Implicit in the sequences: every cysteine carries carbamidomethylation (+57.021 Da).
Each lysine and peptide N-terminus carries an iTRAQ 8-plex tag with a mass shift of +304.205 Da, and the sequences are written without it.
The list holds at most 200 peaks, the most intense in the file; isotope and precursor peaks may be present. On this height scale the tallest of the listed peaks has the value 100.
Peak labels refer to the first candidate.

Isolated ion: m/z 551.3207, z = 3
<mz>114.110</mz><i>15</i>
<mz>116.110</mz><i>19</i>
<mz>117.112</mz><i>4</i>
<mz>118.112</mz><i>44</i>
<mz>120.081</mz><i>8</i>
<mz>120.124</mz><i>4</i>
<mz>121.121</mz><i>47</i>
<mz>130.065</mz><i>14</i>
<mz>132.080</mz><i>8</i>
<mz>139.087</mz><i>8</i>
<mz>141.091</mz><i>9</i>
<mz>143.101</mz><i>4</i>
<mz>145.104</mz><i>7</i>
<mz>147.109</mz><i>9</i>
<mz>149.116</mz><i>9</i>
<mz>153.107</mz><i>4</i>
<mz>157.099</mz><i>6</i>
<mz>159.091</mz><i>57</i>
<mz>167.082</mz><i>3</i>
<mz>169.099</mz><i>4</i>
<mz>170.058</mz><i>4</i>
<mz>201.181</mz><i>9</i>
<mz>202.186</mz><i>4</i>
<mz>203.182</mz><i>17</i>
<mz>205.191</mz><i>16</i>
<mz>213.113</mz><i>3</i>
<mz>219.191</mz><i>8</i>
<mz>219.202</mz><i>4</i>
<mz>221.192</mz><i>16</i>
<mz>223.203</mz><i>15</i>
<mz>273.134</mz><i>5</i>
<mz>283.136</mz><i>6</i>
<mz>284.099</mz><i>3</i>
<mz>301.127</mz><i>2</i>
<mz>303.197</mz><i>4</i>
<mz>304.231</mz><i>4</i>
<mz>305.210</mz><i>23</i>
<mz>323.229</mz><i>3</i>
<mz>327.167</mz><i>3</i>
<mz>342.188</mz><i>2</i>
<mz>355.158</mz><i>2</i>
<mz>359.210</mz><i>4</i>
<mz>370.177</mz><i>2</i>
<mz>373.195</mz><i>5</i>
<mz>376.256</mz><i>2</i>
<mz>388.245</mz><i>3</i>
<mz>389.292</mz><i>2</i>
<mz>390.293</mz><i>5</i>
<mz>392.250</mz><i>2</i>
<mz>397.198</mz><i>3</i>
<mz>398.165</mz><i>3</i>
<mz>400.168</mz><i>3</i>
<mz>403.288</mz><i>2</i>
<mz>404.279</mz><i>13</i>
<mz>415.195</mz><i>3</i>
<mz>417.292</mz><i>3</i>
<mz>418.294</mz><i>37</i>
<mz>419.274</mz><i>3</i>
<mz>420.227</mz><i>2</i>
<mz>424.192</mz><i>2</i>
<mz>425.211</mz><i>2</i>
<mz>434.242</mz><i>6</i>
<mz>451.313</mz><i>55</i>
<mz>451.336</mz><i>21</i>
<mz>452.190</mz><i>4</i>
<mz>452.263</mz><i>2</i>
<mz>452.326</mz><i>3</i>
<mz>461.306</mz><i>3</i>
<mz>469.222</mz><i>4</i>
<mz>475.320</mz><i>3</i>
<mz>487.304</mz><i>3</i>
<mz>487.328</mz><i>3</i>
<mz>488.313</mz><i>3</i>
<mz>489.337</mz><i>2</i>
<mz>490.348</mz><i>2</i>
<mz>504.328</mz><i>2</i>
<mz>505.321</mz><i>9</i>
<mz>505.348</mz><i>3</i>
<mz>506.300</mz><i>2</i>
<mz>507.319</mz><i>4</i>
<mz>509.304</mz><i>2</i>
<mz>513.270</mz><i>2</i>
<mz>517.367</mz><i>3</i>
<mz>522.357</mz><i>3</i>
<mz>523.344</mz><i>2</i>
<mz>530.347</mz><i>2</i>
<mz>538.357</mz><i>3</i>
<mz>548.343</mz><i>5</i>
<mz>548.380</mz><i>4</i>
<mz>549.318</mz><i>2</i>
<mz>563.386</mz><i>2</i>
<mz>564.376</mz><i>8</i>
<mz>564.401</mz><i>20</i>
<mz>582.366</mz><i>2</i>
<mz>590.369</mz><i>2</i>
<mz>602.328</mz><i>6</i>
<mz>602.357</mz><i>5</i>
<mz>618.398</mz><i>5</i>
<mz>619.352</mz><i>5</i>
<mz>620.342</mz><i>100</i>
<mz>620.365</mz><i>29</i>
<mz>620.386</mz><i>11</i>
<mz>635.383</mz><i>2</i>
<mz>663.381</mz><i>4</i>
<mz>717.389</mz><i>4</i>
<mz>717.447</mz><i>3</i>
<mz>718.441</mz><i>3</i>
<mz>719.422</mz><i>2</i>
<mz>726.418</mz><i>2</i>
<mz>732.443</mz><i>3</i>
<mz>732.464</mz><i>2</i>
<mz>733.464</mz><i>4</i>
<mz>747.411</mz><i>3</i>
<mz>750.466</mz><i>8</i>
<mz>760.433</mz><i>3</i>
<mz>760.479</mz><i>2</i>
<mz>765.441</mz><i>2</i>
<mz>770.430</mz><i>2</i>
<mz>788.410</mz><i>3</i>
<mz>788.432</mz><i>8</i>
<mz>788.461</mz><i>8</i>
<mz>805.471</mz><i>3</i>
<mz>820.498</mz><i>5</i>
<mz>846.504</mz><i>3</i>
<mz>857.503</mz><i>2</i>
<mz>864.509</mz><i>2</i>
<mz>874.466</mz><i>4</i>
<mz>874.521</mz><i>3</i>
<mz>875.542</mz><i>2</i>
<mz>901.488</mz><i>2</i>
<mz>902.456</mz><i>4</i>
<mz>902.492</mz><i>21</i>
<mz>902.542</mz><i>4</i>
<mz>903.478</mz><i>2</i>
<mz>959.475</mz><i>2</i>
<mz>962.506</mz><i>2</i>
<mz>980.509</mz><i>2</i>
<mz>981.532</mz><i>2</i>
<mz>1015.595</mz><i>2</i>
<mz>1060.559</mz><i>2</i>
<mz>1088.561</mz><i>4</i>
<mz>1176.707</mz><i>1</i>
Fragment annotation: 451.313: y1 +K; 564.401: y2 +L; 750.466: y3 +W; 864.509: y4 +N; 418.294: b1 +L; 505.321: b2 +S; 620.365: b3 +D; 788.432: b5 +PA; 902.492: b6 +N; 1088.561: b7 +W; 732.464: y3-H2O; 733.464: y3-NH3; 846.504: y4-H2O; 1015.595: y6-NH3; 770.430: b5-H2O; 390.293: a1; 283.136: internal PAN; 398.165: internal DPAN; 159.091: Imm-W; 305.210: whole tag; 114.110: tag reporter; 116.110: tag reporter; 117.112: tag reporter; 118.112: tag reporter; 121.121: tag reporter
Ranked matches:
  LSDPANWLK | confident
Bond coverage: 7 of 8
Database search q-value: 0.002
Stretches of unproven order: P4-A5

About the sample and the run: Derived from Felis catus. Experimental condition: time: 7 days post-infection. Protein digestion was performed with trypsin. The instrument was TripleTOF 5600.